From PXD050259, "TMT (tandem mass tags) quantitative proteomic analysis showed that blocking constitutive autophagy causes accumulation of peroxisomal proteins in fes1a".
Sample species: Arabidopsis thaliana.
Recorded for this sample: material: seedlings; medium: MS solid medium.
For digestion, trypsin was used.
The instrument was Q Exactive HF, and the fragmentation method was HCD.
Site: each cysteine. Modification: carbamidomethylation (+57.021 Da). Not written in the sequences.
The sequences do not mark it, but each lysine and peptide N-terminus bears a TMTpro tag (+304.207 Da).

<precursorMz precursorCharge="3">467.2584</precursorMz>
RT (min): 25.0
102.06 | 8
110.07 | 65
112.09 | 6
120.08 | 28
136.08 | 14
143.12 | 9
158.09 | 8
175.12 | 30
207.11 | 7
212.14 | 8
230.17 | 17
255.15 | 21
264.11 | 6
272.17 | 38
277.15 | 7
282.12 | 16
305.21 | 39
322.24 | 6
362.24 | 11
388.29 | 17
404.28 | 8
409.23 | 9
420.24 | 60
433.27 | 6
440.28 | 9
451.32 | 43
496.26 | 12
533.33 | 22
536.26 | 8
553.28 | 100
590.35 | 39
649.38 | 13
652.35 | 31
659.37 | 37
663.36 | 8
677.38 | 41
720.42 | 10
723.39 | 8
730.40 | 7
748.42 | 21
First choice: DLGSAVGSHPR
Confidence: 99%
Close rivals: none close
Modified residues: only the fixed ones | Calculated mass: 1398.7540 Da | Share of listed intensity explained: 77% | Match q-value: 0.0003 | Precursor neutral mass: 1398.753 Da
Fragment ions: 110.07 imm H; 112.09 imm R-17; 158.09 y1-17; 175.12 y1; 255.15 y2-17; 264.11 internal GSH-18; 272.17 y2; 277.15 y5^2; 282.12 internal GSH; 305.21 intact tag; 409.23 y3; 420.24 b1; 496.26 y4; 533.33 b2; 536.26 y5-17; 553.28 y5; 590.35 b3; 649.38 a4; 652.35 y6; 659.37 b4-18; 677.38 b4; 720.42 a5; 723.39 y7; 730.40 b5-18; 748.42 b5